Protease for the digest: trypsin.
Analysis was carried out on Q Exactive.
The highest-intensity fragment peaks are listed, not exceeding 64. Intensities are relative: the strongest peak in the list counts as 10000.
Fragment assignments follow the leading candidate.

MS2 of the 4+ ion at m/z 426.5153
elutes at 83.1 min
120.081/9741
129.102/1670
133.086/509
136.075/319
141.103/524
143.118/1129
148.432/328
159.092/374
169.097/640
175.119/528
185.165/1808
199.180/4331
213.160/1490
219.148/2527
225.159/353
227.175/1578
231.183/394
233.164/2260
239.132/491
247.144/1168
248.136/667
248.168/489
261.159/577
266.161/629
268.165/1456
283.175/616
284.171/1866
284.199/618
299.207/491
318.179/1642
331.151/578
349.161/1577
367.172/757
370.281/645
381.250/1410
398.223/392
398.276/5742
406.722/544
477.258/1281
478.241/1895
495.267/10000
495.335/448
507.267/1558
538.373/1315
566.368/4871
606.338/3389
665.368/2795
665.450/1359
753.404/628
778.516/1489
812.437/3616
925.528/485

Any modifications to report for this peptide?
No, nothing to report.

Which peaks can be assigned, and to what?
y2 +HK (284.171); y4 +PN (495.267); y4(2+) (248.136); y6 +GI (665.368); y7 +F (812.437); y7(2+) (406.722); y8 +L (925.528); b3 +KLG (299.207); b4 +V (398.276); b5 +P (495.335); b5(2+) (248.168); b6 +A (566.368); b8 +VL (778.516); y1-18 (129.102); y2-18 (266.161); y4-18 (477.258); y4-17 (478.241); b2-17 (225.159); b3-18(2+) (141.103); b4-17 (381.250); a4 (370.281); a6 (538.373); internal PA (169.097); internal VL-28 (185.165); internal LL-28 (199.180); internal VL (213.160); internal LL (227.175); internal LF-28 (233.164); internal LF (261.159); internal VPA (268.165); internal AVL (284.199); internal LFG (318.179); internal PNH (349.161); imm. F (120.081)

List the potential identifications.
KLGVPAVLLFGIPNHK
Confidence: almost certain

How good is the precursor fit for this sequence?
The expected m/z is 426.5146, making the error +1.6 ppm.

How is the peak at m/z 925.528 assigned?
The peak at m/z 925.528 belongs to y8, i.e. the last 8 residues (LFGIPNHK), charge 1+.